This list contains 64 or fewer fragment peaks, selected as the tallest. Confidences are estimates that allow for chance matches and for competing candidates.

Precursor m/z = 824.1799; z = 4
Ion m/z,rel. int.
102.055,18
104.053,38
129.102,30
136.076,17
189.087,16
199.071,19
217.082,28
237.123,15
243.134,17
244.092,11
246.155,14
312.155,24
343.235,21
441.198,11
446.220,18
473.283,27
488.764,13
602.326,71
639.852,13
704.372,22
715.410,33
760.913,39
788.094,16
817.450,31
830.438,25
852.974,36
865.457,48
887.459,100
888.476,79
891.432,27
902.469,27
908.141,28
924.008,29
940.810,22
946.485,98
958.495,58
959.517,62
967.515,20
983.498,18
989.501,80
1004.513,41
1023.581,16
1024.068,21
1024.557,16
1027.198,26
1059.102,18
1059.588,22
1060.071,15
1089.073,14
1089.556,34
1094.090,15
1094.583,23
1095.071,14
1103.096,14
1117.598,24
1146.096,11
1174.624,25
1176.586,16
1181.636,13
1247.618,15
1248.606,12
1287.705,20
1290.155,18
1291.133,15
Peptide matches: {"SEYIRNQILGIADNFKALASMAGDIEQVAR": "99%"}
Modified residues: none
Chemical formula: C143H233N41O46S
Cleavages seen: 17 of 29
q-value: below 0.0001
From protein: Phosphoheptose isomerase (gmhA, B2UNE0)
Organism: Akkermansia muciniphila
Marked peaks: 102.055 (imm E); 104.053 (imm M); 136.076 (imm Y); 189.087 (a2); 199.071 (b2-H2O); 217.082 (b2); 243.134 (int. IE); 244.092 (int. AGD); 246.155 (y2); 446.220 (b7++); 473.283 (y4); 602.326 (y5); 715.410 (y6); 830.438 (y7); 887.459 (y8); 891.432 (b7); 902.469 (y17-NH3++); 958.495 (y9); 967.515 (b17++); 1004.513 (b8); 1024.068 (b18++); 1059.588 (b19++); 1089.073 (y21++); 1089.556 (y10); 1094.090 (b20-H2O++); 1094.583 (b20-NH3++); 1103.096 (b20++); 1117.598 (b9); 1174.624 (b10); 1176.586 (y11); 1247.618 (y12); 1287.705 (b11); 1290.155 (b24++)

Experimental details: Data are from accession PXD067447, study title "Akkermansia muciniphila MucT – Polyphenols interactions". The origin of the sample is Akkermansia muciniphila ATCC BAA-835. Sample conditions: strain: MucT (ATCC BAA-835); material: cells; medium: basal medium; treatment: vehicle control; time: 21 h. The enzyme used for digestion was trypsin. MS/MS on Orbitrap Exploris 480, fragmentation by HCD.